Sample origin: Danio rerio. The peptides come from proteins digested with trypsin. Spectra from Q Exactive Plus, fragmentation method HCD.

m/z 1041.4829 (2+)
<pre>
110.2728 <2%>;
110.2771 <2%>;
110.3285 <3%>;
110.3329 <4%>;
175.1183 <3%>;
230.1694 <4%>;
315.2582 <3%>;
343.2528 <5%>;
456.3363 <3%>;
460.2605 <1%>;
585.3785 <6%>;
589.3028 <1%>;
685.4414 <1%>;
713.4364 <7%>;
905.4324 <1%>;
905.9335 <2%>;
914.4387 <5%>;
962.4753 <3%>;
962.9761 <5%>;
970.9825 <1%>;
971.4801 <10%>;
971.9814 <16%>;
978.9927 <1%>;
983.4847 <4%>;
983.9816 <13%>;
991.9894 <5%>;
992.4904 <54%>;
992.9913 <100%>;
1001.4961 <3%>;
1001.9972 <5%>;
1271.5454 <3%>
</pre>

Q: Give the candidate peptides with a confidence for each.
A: (+229.16)-ILEQPS(+79.97)EEEEERER (99%)

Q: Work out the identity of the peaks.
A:
  175.12 y_1
  230.17 intact tag
  315.26 a_1
  343.25 b_1
  456.34 b_2
  460.26 y_3
  585.38 b_3
  589.30 y_4
  685.44 a_4
  713.44 b_4
  905.43 b_13-H3PO4²⁺
  905.93 b_13-H3PO4²⁺+i
  992.49 p-H3PO4²⁺
  992.99 p-H3PO4²⁺+i
  1271.55 y_10-H3PO4

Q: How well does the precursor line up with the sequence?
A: Since the calculated m/z is 1041.4831, the error works out to -0.2 ppm.

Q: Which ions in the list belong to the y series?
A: y1, y3 and y4.

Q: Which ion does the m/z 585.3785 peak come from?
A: m/z 585.3785 corresponds to b_3, i.e. the first 3 residues (ILE), charge 1+.